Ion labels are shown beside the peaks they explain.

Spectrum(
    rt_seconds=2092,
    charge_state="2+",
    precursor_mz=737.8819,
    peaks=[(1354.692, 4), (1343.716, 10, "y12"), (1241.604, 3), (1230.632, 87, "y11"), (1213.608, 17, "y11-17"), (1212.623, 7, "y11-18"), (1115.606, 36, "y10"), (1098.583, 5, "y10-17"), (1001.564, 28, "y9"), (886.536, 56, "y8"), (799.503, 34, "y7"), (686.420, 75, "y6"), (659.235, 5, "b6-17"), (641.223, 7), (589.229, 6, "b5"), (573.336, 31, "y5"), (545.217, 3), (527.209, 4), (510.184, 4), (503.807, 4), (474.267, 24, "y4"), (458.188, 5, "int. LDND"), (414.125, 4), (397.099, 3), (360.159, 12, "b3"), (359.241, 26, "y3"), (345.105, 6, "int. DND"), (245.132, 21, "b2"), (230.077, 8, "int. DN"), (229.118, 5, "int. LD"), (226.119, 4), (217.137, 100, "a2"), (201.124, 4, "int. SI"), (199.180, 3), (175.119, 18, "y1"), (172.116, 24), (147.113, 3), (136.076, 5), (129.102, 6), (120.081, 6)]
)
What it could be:
1. MLDNDSILVDAIR: 99%
PTMs: none; Bond coverage: 11 of 12; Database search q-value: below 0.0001; Protein match: CCR4-NOT transcription complex subunit 3 (CNOT3, O75175); Organism: Homo sapiens; Residues the ladder does not order: A11-I12

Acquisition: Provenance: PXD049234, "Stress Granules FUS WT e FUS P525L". The sample is from Homo sapiens. The study characterises the protein content of stress granules in a neural human cell model carrying wild-type FUS or the ALS-linked FUS P525L mutant. Stress granules induced by arsenite were immunoprecipitated through GFP-tagged G3BP1, with beads-only controls, in triplicate. Recorded for this sample: material: stress granule immunoprecipitate; genotype: FUS wild type; treatment: anti-GFP pull-down (GFP-G3BP1); stress: sodium arsenite 0.5 mM. Peptides were produced with trypsin as the protease. Fragment spectra were generated by HCD and measured on Orbitrap Exploris 480.